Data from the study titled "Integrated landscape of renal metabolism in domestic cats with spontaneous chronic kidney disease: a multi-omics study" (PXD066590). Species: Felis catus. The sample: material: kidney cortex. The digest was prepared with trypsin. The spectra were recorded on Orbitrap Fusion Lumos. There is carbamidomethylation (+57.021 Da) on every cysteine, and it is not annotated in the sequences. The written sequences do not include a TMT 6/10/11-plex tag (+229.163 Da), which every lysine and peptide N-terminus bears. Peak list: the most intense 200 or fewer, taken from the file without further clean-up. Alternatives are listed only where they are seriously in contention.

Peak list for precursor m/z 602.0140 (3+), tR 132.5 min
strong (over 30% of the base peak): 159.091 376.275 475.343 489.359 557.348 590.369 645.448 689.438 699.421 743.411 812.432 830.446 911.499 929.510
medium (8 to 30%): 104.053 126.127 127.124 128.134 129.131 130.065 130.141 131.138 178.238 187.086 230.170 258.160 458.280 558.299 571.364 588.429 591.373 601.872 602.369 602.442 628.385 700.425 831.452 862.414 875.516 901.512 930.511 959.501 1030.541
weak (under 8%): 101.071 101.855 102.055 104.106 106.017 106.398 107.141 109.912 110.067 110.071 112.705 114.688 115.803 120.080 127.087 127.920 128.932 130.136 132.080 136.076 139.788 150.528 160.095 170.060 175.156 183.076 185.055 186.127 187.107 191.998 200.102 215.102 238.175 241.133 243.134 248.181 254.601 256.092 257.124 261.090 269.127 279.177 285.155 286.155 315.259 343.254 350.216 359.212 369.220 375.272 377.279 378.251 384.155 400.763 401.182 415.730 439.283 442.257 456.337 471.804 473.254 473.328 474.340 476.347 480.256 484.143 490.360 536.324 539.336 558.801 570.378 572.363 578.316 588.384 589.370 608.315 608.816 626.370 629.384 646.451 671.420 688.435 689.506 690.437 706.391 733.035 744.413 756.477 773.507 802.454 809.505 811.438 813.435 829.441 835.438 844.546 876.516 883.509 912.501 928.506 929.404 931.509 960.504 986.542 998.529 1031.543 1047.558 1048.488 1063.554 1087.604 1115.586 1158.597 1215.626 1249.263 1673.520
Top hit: EVVADSVWVDVK
How sure: almost certain
Close rivals: none close
Modified residues: only the fixed ones
Precursor mass error: +1.0 ppm
Explained intensity: 65%
Backbone bonds with an ion: 11 of 11
Fragment assignments: 376.275: y(1), 475.343: y(2), 238.175: y(2)^2+, 590.369: y(3), 689.438: y(4), 875.516: y(5), 359.212: b(1), 458.280: b(2), 557.348: b(3), 628.385: b(4), 743.411: b(5), 830.446: b(6), 929.510: b(7), 1115.586: b(8), 572.363: y(3)-H2O, 539.336: b(3)-H2O, 812.432: b(6)-H2O, 911.499: b(7)-H2O, 802.454: a(6), 901.512: a(7), 187.107: int(SV), 215.102: int(VD), 258.160: int(VW-CO), 286.155: int(VW), 401.182: int(WVD), 102.055: Imm-E, 159.091: Imm-W, 230.170: cleaved tag, 126.127: reporter, 127.124: reporter, 128.134: reporter, 129.131: reporter, 130.136: reporter, 130.141: reporter, 131.138: reporter, 160.095: Imm-W isotope, 377.279: y(1) isotope, 476.347: y(2) isotope, 591.373: y(3) isotope, 629.384: b(4) isotope, 690.437: y(4) isotope, 744.413: b(5) isotope, 813.435: b(6)-H2O isotope, 831.452: b(6) isotope, 876.516: y(5) isotope, 912.501: b(7)-H2O isotope, 930.511: b(7) isotope, 931.509: b(7) 2nd isotope